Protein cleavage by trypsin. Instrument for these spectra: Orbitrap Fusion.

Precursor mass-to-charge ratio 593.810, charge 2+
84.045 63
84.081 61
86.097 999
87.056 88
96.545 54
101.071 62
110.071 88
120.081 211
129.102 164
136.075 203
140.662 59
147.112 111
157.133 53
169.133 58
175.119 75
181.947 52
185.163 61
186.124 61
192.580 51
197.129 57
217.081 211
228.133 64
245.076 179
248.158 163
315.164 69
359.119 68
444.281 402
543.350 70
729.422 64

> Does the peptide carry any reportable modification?
No modifications to list.

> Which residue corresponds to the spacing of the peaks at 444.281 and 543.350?
Peak-to-peak difference 99.069; matches valine (V), residue mass 99.068.

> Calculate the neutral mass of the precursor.
From (m/z − 1.00728) × 2 we get 1185.605 Da.

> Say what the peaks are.
y1 (147.112), y2 (248.158), y4 (444.281), y5 (543.350), y6 (729.422), b2 (245.076), b3 (359.119), y1-H2O (129.102), a2 (217.081), imm E-H2O (84.045), imm K-NH3 (84.081), imm N (87.056)

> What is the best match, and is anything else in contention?
DENVWVPVTK
Match confidence: near certain, 99%

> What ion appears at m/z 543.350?
The peak at m/z 543.350 comes from y5, that is, the last 5 residues (VPVTK), charge 1+.

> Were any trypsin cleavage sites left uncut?
None were missed.

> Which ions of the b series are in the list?
b2 and b3.

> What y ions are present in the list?
y1, y2, y4, y5 and y6.